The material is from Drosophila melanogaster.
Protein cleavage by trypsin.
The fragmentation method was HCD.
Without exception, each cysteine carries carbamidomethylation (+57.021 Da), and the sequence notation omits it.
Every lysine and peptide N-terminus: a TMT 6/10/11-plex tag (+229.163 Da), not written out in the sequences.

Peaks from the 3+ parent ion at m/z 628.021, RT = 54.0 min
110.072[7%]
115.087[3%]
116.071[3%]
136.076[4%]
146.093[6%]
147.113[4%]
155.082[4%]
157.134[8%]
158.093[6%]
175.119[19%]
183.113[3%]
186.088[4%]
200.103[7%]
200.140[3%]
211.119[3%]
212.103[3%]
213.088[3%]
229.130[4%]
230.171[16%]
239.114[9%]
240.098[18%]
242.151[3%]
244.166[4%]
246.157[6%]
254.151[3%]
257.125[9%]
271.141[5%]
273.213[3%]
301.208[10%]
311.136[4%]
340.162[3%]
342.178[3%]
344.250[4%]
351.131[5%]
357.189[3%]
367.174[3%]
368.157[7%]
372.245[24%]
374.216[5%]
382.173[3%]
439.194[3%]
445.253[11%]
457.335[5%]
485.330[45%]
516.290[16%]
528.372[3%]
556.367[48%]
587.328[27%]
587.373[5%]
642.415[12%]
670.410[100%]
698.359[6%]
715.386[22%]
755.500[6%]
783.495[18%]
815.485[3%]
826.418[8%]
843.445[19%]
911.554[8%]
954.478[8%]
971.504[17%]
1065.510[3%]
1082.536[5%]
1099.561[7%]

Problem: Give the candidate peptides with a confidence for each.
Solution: AALANIQQQQAAAQAR - 99%

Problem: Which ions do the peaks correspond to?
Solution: 158.09 = y(1)-NH3; 175.12 = y(1); 186.09 = int. AN; 200.10 = int. QA; 229.13 = y(2)-NH3; 230.17 = cleaved tag; 242.15 = int. IQ; 246.16 = y(2); 257.13 = int. QQ; 271.14 = int. QAA; 273.21 = a(1); 301.21 = b(1); 342.18 = int. QAAA; 344.25 = a(2); 357.19 = y(3)-NH3; 372.25 = b(2); 374.22 = y(3); 445.25 = y(4); 457.34 = a(3); 485.33 = b(3); 516.29 = y(5); 528.37 = a(4); 556.37 = b(4); 587.33 = y(6); 642.42 = a(5); 670.41 = b(5); 698.36 = y(7)-NH3; 715.39 = y(7); 755.50 = a(6); 783.50 = b(6); 826.42 = y(8)-NH3; 843.45 = y(8); 911.55 = b(7); 954.48 = y(9)-NH3; 971.50 = y(9); 1082.54 = y(10)-NH3; 1099.56 = y(10)

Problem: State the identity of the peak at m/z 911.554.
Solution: The peak at m/z 911.554 is b(7): the first 7 residues (AALANIQ), charge 1+.

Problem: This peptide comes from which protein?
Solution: MOG interacting and ectopic P-granules protein 1 (CG42245-RA, Q3KN57), residues 818 to 833 (not unique: other genes encoding it, 1).

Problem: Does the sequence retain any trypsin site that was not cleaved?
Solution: There are none.